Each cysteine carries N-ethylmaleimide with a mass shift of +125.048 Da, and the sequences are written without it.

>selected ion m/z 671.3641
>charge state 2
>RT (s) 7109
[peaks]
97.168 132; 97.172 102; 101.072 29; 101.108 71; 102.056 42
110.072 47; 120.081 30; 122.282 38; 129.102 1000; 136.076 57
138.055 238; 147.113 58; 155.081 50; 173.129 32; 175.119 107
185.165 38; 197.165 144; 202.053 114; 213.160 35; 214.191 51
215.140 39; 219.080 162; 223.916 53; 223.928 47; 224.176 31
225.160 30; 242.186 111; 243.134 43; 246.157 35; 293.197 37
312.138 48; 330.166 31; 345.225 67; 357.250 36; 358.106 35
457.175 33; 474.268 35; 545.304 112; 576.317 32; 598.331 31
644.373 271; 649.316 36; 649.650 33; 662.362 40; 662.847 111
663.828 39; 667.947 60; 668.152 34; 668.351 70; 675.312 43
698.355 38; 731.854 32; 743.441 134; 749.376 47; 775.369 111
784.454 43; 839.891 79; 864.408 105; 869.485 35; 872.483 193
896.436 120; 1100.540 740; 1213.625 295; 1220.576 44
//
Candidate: KICEVVAEVAR
Probability: 99%
Modifications: only the fixed ones
Calculated monoisotopic mass: 1340.7122 Da
Precursor mass error: +1.1 ppm
Matched intensity: 41%
Backbone bonds with an ion: 10 of 10
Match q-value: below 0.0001
Neutral mass: 1340.714 Da
Peaks accounted for: y1 175.119, y2 246.157, y3 345.225, y4 474.268, y5 545.304, y6 644.373, y7 743.441, y8 872.483, y9 1100.540, y10 1213.625, b2 242.186, b5 698.355, b2-H2O 224.176, b2-NH3 225.160, a1 101.108, a2 214.191, precursor-H2O++ 662.362, precursor-NH3++ 662.847, int CEV 457.175, imm. E 102.056

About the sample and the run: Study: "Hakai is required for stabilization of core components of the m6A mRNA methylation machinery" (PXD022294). In terms of species, the sample is from Drosophila melanogaster. Proteins were subjected to digestion with trypsin. Instrument used: Q Exactive Plus. Fragmentation used: HCD.